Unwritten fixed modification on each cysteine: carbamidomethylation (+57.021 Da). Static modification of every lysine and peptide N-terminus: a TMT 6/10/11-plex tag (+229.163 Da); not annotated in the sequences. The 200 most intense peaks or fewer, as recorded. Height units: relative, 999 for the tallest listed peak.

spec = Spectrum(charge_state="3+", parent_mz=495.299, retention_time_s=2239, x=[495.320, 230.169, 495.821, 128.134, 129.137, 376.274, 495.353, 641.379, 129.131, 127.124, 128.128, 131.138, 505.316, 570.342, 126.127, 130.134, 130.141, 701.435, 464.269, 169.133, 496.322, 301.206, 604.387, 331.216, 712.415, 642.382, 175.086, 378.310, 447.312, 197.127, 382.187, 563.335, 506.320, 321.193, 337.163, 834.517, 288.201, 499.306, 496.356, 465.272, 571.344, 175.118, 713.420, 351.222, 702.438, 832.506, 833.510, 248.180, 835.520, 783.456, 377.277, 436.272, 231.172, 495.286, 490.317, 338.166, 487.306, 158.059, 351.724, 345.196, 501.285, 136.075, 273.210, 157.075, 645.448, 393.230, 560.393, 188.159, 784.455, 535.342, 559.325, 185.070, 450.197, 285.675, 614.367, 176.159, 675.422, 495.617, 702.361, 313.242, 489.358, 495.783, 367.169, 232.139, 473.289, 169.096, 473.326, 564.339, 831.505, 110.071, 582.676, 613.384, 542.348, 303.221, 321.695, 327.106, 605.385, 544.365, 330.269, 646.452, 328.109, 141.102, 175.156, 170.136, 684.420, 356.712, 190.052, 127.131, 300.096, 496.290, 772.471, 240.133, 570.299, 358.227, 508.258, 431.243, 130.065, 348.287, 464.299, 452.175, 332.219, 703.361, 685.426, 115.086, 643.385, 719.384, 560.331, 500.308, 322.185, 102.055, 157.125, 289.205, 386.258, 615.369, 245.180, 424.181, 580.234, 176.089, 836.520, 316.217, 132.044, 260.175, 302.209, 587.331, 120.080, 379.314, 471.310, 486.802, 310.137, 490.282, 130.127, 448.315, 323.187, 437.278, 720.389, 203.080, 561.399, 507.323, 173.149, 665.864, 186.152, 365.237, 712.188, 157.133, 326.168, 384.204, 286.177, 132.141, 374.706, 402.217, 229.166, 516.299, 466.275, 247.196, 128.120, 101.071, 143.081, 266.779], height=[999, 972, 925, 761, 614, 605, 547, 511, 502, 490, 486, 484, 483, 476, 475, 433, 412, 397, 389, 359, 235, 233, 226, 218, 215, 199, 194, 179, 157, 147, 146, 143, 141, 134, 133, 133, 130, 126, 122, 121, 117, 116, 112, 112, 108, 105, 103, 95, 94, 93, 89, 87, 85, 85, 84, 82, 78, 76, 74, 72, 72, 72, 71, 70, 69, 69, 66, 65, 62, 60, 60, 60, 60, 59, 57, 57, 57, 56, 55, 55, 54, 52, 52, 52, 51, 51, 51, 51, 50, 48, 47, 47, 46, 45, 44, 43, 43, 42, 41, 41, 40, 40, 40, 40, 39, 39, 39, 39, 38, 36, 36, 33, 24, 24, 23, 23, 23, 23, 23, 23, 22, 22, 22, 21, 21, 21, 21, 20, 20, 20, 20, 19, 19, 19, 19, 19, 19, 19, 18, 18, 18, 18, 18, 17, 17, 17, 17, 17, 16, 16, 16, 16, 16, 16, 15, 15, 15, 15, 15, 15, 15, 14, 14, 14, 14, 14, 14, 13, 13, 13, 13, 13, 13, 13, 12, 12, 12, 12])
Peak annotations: imm. E (102.06), reporter (126.13), reporter (127.12), reporter (127.13), reporter (128.13), reporter (128.13), reporter (129.13), reporter (129.14), reporter (130.13), reporter (130.14), reporter (131.14), reporter isotope (132.14), intact tag (230.17), intact tag isotope (231.17), internal-PAA (240.13), a1 (303.22), internal-PVE (326.17), b1 (331.22), b1 isotope (332.22), y4++ (351.22), y4++ isotope (351.72), y1 (376.27), y1 isotope (377.28), a3 (471.31), y2-H2O (487.31), b3 (499.31), b3 isotope (500.31), y2 (505.32), y2 isotope (506.32), y2 2nd isotope (507.32), a4 (542.35), b4 (570.34), b4 isotope (571.34), y3 (604.39), y3 isotope (605.39), a5 (613.38), b5 (641.38), b5 isotope (642.38), b5 2nd isotope (643.39), a6 (684.42), a6 isotope (685.43), y4 (701.44), y4 isotope (702.44), b6 (712.42), b6 isotope (713.42), y5 (772.47), b7 (783.46), b7 isotope (784.46)
Candidate: TPAAAAAPVEK
Confidence: confident, 99%
Elemental formula: C61[13C]8H116N14[15N]2O19 | Intensity explained: 52% | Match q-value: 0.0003 | Protein's organism: Mus musculus | Observed mass: 1482.875 Da | Order not shown by the fragments: P2-A3

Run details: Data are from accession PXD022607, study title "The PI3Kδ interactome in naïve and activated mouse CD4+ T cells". The sample originates from Mus musculus. The sample: material: CD4+ T cell blasts; extract: streptavidin affinity purification; mixed: p110δ-AviTag vs control pull-down, unstimulated vs TCR-stimulated. Digestion of the proteins employed trypsin. Spectra were acquired by HCD fragmentation; the instrument was Q Exactive Plus.